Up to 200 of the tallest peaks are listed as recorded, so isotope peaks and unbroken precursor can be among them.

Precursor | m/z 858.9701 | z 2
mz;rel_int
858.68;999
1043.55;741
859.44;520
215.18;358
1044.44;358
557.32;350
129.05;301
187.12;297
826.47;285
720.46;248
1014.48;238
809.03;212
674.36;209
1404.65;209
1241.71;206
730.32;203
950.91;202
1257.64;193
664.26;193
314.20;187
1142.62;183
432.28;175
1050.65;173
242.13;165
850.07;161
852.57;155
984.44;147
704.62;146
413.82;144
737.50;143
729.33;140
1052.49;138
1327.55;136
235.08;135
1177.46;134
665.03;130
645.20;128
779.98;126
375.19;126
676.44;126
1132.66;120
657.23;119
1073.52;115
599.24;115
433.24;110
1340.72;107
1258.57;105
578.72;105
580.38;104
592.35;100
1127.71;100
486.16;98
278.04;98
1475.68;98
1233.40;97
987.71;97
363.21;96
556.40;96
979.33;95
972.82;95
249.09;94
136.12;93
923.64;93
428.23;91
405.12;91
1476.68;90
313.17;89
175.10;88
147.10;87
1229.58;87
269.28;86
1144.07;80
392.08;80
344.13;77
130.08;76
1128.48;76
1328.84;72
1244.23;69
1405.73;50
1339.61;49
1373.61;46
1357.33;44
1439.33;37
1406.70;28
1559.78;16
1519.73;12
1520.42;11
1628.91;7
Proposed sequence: LKAFDVPIEEGPVFR (prob. 99%)
Chemical formula: C81H125N19O22; Calculated monoisotopic mass: 1715.9247 Da; Precursor error: +0.6 ppm; Cleavages seen: 5 of 14; Protein's organism: Mus musculus
Fragment assignments: y1 = 175.10, y9 = 1043.55, y11 = 1257.64, y12 = 1404.65, y13 = 1475.68, b2 = 242.13, b3 = 313.17, b6 = 674.36, a4 = 432.28, b5-H2O or y5-H2O = 557.32, y10 or b10 = 1142.62, precursor-H2O^2+ = 850.07, y9 iso1 = 1044.44, y11 iso1 = 1258.57, y12 iso1 = 1405.73, y13 iso1 = 1476.68

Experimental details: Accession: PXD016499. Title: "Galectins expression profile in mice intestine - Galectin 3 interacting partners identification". The sample was sourced from Mus musculus. Sample conditions: strain: C57BL/6; material: jejunum enterocytes. Enzyme: trypsin. Frag. method: HCD. Fragment masses are of low resolution, good to about 0.5 m/z.